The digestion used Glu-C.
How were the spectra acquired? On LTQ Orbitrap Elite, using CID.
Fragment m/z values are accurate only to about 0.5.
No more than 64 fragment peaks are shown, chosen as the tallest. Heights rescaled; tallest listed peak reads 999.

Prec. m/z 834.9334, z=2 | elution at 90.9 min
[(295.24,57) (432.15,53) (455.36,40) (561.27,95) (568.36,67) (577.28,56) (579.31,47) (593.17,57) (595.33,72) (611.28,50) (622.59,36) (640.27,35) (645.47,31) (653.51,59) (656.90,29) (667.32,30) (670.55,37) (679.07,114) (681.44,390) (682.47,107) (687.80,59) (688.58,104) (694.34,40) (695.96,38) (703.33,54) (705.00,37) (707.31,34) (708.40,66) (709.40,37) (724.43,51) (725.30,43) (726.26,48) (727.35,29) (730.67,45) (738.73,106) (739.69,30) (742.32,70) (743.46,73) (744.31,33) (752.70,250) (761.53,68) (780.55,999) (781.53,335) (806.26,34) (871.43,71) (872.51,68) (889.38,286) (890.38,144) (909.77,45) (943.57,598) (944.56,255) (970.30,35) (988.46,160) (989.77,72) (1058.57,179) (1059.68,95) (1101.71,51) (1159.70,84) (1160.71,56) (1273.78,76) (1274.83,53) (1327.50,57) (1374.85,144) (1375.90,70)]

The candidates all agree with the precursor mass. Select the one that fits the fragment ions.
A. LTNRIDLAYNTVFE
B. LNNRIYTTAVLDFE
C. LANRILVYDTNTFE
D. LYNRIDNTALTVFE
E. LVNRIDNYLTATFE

Candidate C: LANRILVYDTNTFE. b and y ions matched in the spectrum: 5 for A, 8 for B, 17 for C, 8 for D and 9 for E.

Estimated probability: 99%
Marked peaks: 295.24 y2, 455.36 b4, 568.36 b5, 611.28 y5, 653.51 a6, 679.07 b12-H2O++, 681.44 b6, 682.47 b6 iso1, 708.40 y6-H2O, 709.40 y6-H2O iso1, 726.26 y6, 727.35 y6 iso1, 780.55 b7, 781.53 b7 iso1, 871.43 y7-H2O, 889.38 y7, 890.38 y7 iso1, 943.57 b8, 944.56 b8 iso1, 988.46 y8, 1058.57 b9, 1059.68 b9 iso1, 1159.70 b10, 1160.71 b10 iso1, 1273.78 b11, 1274.83 b11 iso1, 1374.85 b12, 1375.90 b12 iso1